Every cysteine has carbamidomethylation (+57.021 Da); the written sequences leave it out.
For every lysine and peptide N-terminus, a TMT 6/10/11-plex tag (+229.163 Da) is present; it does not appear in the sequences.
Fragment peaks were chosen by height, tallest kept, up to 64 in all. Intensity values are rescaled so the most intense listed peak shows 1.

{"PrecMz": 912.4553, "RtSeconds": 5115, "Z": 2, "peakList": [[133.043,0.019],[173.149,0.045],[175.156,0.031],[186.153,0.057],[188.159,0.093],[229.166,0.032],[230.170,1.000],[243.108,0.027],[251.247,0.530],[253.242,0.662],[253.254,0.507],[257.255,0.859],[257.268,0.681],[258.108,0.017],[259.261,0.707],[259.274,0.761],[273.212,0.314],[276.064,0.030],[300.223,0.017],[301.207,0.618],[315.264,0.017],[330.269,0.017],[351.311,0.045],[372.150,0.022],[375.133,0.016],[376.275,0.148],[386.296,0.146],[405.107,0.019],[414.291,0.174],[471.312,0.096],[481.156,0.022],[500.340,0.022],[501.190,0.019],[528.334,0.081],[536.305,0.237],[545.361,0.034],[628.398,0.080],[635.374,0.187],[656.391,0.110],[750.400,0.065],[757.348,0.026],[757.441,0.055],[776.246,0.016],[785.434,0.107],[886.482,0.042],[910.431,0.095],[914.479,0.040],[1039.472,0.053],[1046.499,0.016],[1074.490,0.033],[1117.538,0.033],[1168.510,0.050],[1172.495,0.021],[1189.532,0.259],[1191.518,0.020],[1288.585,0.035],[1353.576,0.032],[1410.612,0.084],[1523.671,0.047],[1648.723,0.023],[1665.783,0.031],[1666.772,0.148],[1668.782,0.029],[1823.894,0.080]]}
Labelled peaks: 376.275 is y1, 536.305 is y2, 635.374 is y3, 750.400 is y4, 910.431 is y5, 1039.472 is y6, 1168.510 is y7, 1410.612 is y10, 301.207 is b1, 414.291 is b2, 471.312 is b3, 528.334 is b4, 656.391 is b5, 785.434 is b6, 914.479 is b7, 1189.532 is b9, 273.212 is a1, 386.296 is a2, 500.340 is a4, 628.398 is a5, 757.441 is a6, 886.482 is a7, 1823.894 is p, 243.108 is internal GGQ, 372.150 is internal GGQE, 375.133 is internal CDV, 405.107 is internal ECD, 133.043 is imm(C(cam)), 230.170 is whole tag
Peptide call: AIGGQEECDVCK
Assignment confidence: 99%
Could also be: none
Molecular formula: C69[13C]8H128N18[15N]2O26S2; Intensity explained: 43%; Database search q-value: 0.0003; Protein: Saposin (MGAL_10B011361, A0A8B6D0W8); Taxon: Mytilus galloprovincialis; Neutral mass: 1822.896 Da; Order taken from the database: none

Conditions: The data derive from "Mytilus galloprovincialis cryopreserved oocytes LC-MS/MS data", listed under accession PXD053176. In terms of species, the sample is from Mytilus galloprovincialis. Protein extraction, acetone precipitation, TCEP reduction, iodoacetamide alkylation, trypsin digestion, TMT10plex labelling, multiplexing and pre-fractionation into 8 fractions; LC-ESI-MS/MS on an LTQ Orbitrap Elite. Experimental condition: material: oocytes; multiplexed conditions: seawater control, DMSO 1.5 M, ethylene glycol 1.5 M, each cryoprotectant with flash freezing or monitored slow freezing; fraction: 3. Digested with trypsin. Data were collected on LTQ Orbitrap Elite.